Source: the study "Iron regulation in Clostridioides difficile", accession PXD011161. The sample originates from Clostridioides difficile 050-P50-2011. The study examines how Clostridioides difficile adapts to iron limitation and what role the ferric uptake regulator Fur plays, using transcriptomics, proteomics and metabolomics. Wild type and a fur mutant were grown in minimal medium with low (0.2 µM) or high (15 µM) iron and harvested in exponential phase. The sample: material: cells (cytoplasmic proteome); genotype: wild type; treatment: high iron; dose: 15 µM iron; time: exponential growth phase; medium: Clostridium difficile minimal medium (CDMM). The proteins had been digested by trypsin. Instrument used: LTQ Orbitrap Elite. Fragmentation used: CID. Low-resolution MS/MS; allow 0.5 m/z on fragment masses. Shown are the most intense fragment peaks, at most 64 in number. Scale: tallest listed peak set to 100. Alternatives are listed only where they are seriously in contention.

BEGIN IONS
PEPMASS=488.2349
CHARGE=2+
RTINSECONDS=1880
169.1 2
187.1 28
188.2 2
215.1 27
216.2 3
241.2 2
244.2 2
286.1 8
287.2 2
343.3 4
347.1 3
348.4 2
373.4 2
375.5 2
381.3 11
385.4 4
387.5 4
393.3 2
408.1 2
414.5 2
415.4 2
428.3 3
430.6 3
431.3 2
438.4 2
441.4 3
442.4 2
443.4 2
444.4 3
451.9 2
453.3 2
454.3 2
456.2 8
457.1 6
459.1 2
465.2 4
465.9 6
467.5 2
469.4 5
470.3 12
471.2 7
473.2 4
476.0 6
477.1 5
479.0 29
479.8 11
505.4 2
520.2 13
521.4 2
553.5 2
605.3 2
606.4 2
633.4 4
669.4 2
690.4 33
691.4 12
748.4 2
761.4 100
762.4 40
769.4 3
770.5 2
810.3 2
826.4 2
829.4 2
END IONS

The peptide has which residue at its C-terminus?
Lysine, K.

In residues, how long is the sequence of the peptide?
9 residues in total.

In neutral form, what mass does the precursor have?
A neutral mass of 974.455 Da follows from (m/z − 1.00728) × 2.

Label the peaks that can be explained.
ion	m/z
a2	187.1
b2	215.1
b3	286.1
b4	343.3
y7(2+)	381.3
a5	428.3
b5-18	438.4
b5	456.2
prec-18(2+)	479.0
y4	520.2
y4 iso1	521.4
y5	633.4
y6	690.4
y6 iso1	691.4
y7	761.4
y7 iso1	762.4

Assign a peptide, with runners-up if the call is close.
DVAGLDEEK (confident, 99%)

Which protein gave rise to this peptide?
ATP-dependent zinc metalloprotease FtsH (ftsH, A0A9P3YRT0), residues 164 to 172; the same sequence is also encoded elsewhere (other genes: 2).

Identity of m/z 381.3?
At m/z 381.3: y7(2+), corresponding to the last 7 residues (AGLDEEK), charge 2+.

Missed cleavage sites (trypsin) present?
It has none.

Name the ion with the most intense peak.
At m/z 761.4 the ion is y7, which denotes the last 7 residues (AGLDEEK), charge 1+.